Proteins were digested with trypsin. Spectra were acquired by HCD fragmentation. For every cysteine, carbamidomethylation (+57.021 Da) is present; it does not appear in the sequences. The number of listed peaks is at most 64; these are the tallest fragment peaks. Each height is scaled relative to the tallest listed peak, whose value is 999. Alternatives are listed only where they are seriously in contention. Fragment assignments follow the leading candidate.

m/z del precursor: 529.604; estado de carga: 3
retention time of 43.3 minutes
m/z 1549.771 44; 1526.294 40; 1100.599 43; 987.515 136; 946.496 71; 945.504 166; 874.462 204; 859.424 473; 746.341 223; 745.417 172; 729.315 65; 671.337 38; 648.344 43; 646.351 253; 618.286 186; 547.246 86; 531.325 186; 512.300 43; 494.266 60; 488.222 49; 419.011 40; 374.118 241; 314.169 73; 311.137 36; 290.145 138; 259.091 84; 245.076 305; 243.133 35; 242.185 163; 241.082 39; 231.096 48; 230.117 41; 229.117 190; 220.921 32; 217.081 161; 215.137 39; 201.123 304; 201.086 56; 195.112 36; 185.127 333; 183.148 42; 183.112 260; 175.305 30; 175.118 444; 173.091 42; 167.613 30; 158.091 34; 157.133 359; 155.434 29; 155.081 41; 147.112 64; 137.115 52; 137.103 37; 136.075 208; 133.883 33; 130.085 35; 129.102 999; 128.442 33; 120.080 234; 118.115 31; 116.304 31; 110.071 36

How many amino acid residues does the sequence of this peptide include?
Number of residues: 13.

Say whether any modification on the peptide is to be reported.
No, none.

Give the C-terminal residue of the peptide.
Arginine, symbol R.

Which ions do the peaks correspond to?
175.118: y1 +R
290.145: y2 +D
547.246: y4 +QE
618.286: y5 +A
746.341: y6 +Q
859.424: y7 +I
987.515: y8 +K
494.266: y8++
1100.599: y9 +L
229.117: b2 +LD
158.091: y1-NH3
729.315: y6-NH3
671.337: y11-NH3++
201.123: a2
374.118: internal-DEE

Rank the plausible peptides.
- LDEELKIQAQEDR	99%